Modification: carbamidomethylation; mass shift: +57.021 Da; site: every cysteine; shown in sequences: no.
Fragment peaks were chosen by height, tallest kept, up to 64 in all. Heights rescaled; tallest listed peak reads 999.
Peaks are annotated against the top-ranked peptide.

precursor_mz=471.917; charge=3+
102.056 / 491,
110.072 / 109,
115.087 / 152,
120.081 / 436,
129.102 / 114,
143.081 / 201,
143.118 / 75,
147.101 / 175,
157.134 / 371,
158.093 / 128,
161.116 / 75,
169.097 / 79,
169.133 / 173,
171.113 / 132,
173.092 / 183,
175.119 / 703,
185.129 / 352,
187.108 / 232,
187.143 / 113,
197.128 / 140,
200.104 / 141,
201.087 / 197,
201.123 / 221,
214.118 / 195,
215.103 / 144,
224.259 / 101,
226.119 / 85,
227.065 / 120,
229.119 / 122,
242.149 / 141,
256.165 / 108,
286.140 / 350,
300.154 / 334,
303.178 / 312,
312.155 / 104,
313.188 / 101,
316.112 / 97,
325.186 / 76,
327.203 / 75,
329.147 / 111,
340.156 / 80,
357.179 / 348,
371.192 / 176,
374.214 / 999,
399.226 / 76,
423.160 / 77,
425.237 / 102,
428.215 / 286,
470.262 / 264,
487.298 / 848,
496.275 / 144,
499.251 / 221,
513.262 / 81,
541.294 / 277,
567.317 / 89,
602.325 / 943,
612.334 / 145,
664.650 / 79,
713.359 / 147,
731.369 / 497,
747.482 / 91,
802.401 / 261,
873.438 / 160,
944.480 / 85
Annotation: 175.119 (y1 +R), 303.178 (y2 +Q), 374.214 (y3 +A), 487.298 (y4 +L), 602.325 (y5 +D), 731.369 (y6 +E), 802.401 (y7 +A), 873.438 (y8 +A), 944.480 (y9 +A), 185.129 (b2 +LA), 300.154 (b3 +D), 399.226 (b4 +V), 470.262 (b5 +A), 541.294 (b6 +A), 612.334 (b7 +A), 158.093 (y1-17), 713.359 (y6-18), 357.179 (y6-18^2), 428.215 (y8-18^2), 499.251 (y10-18^2), 157.134 (a2), 115.087 (internal AA-28), 143.081 (internal AA), 143.118 (internal VA-28), 171.113 (internal VA), 173.092 (internal AE-28), 187.108 (internal DV-28), 200.104 (internal AQ), 201.087 (internal AE), 201.123 (internal DL-28), 214.118 (internal AAA), 215.103 (internal DV), 229.119 (internal DL), 242.149 (internal VAA), 286.140 (internal ADV), 313.188 (internal LAQ), 316.112 (internal AED), 102.056 (immonium E)
Top candidate: LADVAAAAEDLAQR
Confidence in the match: 99%
Mods: none | Chemical formula: C59H100N18O22 | Intensity explained: 78% | Bond coverage: 12 of 13 | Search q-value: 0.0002 | Source protein: Cilia- and flagella-associated protein 74 (CFAP74, D4P3R7) | Protein positions: 257-270 | Species: Chlamydomonas reinhardtii | Measured neutral mass: 1412.729 Da | Order not fixed by the main ion series: L1-A2

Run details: The biological material was derived from Chlamydomonas reinhardtii. Sample details: strain: 21gr (CC-1690, mt+); genotype: wild type; material: cilia. Digestion: trypsin. Which instrument and fragmentation? Q Exactive HF and HCD.